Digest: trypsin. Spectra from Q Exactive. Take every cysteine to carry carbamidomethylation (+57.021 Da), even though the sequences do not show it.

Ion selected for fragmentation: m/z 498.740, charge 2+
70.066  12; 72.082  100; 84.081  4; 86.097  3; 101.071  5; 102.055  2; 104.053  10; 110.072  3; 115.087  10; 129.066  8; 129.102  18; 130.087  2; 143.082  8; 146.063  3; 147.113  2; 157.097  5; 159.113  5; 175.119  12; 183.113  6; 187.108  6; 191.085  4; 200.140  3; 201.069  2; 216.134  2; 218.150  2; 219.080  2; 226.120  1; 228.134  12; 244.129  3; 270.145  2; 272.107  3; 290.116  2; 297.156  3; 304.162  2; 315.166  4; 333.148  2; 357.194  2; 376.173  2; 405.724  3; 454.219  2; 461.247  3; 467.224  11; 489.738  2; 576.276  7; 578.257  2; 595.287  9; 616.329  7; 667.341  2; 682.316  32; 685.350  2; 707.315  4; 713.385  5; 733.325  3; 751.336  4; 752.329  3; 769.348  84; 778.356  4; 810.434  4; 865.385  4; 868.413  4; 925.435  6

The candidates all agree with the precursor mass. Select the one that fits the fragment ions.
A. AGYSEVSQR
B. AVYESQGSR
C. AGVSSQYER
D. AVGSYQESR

C

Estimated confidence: very high, 99%
Interpreted peaks: {"72.082": "V immonium", "101.071": "a2", "102.055": "E immonium", "129.066": "b2", "129.102": "GV-28 internal", "157.097": "GV internal", "159.113": "VS-28 internal", "175.119": "y1", "187.108": "VS internal", "200.140": "a3", "226.120": "GVS-18 internal", "228.134": "b3", "244.129": "GVS internal", "297.156": "b4-18", "304.162": "y2", "315.166": "b4", "333.148": "y5-17^2", "376.173": "y6-18^2", "454.219": "y8-18^2", "467.224": "y3", "489.738": "precursor-18^2", "578.257": "y4-17", "595.287": "y4", "682.316": "y5", "751.336": "y6-18", "769.348": "y6", "868.413": "y7", "925.435": "y8"}